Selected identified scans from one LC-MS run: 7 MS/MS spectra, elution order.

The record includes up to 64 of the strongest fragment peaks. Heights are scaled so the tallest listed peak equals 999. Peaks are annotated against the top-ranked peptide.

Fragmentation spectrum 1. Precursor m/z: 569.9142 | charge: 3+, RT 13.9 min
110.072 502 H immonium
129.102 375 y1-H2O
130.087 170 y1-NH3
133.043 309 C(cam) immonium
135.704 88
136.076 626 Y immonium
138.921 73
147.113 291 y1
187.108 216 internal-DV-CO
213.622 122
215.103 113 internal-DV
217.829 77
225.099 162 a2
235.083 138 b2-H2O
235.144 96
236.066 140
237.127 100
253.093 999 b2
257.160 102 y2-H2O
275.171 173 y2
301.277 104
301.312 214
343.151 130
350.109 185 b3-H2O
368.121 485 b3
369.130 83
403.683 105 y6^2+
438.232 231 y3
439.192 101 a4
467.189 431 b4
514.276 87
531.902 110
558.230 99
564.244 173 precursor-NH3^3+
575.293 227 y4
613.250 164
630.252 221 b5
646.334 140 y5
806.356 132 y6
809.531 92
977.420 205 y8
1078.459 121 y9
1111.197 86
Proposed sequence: DHDVYTGNC(cam)AHYQK
How sure: 0.99
Cleavages seen: 11 of 13

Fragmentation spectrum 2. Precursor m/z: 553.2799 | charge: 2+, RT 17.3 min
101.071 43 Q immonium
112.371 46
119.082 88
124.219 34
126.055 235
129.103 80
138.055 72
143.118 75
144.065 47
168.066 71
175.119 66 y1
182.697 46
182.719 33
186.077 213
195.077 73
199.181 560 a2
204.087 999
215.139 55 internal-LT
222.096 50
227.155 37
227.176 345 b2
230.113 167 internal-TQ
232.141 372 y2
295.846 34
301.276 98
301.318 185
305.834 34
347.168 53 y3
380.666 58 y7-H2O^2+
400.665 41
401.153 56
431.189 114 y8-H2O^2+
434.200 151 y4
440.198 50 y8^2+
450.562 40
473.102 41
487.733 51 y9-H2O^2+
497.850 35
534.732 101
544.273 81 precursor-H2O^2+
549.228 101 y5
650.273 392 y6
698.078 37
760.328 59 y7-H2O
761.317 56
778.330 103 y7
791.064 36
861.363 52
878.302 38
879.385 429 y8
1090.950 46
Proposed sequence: LLTQTDSDGR
How sure: 0.99
Cleavages seen: 8 of 9

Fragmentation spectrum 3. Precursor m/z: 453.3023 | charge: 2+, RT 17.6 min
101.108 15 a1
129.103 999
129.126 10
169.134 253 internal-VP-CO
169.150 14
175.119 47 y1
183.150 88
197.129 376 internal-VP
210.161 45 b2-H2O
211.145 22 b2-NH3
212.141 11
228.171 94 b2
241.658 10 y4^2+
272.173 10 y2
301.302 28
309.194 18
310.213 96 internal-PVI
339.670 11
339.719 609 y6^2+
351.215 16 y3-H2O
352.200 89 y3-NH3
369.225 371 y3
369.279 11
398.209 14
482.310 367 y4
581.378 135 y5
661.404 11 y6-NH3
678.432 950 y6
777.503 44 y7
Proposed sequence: KVPVIPPR
How sure: 0.99
Cleavages seen: 7 of 7

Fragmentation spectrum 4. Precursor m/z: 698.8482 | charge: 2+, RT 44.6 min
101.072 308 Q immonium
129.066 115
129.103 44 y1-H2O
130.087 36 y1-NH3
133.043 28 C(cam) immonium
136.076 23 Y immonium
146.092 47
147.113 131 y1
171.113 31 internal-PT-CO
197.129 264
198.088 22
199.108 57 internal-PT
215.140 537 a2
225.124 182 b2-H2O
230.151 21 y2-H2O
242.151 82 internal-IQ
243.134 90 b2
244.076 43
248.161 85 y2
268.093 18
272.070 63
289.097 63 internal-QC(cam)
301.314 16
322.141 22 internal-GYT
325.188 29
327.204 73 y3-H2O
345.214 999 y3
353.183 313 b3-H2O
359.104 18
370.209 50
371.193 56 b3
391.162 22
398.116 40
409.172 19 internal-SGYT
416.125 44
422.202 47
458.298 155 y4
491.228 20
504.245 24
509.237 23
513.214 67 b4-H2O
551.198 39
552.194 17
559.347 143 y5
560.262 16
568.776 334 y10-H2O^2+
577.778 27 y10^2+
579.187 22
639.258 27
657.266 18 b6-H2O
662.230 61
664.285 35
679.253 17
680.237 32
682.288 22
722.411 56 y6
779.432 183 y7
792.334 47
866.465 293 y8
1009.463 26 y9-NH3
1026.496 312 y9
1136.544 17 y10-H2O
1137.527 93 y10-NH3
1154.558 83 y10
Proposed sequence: EIQC(cam)SGYTLPTK
How sure: 0.99
Cleavages seen: 10 of 11

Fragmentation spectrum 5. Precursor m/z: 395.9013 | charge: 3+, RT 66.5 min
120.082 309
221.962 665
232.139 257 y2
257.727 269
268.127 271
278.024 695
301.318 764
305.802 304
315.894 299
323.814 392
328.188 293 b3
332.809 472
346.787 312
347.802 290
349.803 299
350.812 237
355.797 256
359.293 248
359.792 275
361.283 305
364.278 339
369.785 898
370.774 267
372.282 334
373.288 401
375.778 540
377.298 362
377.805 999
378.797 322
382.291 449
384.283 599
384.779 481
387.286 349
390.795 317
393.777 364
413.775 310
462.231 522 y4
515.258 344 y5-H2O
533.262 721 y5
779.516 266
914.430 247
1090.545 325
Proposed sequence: EVVLLVATEGR
How sure: 0.90
Cleavages seen: 4 of 10

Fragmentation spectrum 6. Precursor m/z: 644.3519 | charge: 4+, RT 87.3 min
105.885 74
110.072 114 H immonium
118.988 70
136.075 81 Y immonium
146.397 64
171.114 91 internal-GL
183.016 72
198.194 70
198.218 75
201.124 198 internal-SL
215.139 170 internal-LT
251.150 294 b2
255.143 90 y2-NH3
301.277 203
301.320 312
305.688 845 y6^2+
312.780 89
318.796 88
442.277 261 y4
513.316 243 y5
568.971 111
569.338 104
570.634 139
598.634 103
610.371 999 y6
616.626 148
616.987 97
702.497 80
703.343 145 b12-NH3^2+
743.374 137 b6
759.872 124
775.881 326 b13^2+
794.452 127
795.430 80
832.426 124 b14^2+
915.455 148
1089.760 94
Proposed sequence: LHSLEYLDLSHNQLTTVPAGLPR
How sure: 0.90
Cleavages seen: 7 of 22

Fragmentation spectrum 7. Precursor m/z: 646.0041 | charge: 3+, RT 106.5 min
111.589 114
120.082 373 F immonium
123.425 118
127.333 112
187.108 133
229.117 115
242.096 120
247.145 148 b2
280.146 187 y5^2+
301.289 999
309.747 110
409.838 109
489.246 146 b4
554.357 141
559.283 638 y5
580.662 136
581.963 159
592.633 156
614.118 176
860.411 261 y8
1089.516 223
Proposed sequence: FVNQIVDFLDVSPEGTR
How sure: 0.90
Cleavages seen: 4 of 16

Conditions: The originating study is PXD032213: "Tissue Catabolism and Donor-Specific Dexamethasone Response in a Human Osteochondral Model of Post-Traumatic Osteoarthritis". The sample under study is from Homo sapiens. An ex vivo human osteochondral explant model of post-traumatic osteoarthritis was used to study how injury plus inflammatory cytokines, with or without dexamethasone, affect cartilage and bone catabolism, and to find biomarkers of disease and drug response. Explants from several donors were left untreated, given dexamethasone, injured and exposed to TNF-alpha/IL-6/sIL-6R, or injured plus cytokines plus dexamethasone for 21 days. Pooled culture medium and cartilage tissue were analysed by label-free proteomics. Proteins were cut into peptides with trypsin. The fragmentation method was HCD, and the measurements were made on Q Exactive HF-X.